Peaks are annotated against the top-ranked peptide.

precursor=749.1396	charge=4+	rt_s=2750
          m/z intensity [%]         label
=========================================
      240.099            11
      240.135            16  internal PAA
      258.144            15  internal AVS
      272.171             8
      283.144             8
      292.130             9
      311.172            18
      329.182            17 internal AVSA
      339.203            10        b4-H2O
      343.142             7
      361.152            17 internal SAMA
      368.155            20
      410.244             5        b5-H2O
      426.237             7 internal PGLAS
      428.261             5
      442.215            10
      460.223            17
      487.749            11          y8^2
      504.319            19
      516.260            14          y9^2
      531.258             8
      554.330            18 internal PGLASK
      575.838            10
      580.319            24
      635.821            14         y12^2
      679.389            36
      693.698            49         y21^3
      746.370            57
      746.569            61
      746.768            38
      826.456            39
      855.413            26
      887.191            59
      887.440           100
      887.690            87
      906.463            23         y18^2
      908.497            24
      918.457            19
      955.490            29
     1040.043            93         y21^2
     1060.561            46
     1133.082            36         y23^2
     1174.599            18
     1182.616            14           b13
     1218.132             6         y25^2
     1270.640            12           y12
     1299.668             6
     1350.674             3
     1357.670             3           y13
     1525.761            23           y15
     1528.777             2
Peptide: VAVSAMAVGEPGLASKPASPAAGPTQEEKSR
Probability: 0.90
Lower-ranked matches: none close
Modified residues: none; Chemical formula: C127H213N37O44S; Theoretical neutral mass: 2992.5288 Da; Intensity explained: 33%; Bond coverage: 9 of 30; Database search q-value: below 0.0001; Protein match: E1A-binding protein p400 (Ep400, Q8CHI8); Taxon: Mus musculus; Precursor neutral mass: 2992.529 Da; Order taken from the database: V1-M6, A7-V8, G9-E10, P11-L13, A14-K16, P17-A18, P20-A22, P24-R31

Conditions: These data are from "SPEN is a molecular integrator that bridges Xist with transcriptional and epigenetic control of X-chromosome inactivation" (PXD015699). The sample comes from Mus musculus. Digest: trypsin. MS2 spectra: HCD, acquired on Q Exactive HF-X.